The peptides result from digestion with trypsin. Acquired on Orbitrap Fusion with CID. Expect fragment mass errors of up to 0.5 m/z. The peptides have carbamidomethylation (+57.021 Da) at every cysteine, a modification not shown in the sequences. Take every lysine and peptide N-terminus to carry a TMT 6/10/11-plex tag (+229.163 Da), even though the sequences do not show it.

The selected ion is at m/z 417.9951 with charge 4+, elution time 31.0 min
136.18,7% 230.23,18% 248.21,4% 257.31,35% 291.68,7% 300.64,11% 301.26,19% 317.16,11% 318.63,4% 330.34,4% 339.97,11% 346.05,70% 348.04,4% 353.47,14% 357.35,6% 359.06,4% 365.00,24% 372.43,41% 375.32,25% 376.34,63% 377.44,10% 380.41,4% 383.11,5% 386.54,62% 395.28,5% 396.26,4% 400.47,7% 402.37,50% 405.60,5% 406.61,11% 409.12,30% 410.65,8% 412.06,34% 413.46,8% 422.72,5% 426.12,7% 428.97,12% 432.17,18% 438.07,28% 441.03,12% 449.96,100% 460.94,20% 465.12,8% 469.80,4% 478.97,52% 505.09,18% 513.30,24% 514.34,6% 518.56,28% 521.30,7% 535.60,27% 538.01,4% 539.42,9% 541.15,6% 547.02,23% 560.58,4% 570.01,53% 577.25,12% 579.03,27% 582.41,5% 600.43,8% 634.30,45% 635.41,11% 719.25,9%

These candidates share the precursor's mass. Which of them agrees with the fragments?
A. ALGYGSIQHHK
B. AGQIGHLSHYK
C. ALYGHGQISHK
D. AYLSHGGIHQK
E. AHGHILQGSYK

C, which is ALYGHGQISHK.

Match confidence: 0.99
Interpreted peaks: {"136.18": "immonium Y", "257.31": "y2++", "301.26": "b1", "346.05": "y7+++", "365.00": "y8+++", "376.34": "y1", "377.44": "y1 M+1", "386.54": "b5++", "432.17": "b10+++", "449.96": "y6++", "478.97": "b7++", "513.30": "y2", "514.34": "y2 M+1", "518.56": "y7++", "535.60": "b8++", "547.02": "y8++", "570.01": "b9-H2O++", "577.25": "b3", "579.03": "b9++", "582.41": "y3-H2O", "600.43": "y3", "634.30": "b4", "635.41": "b4 M+1"}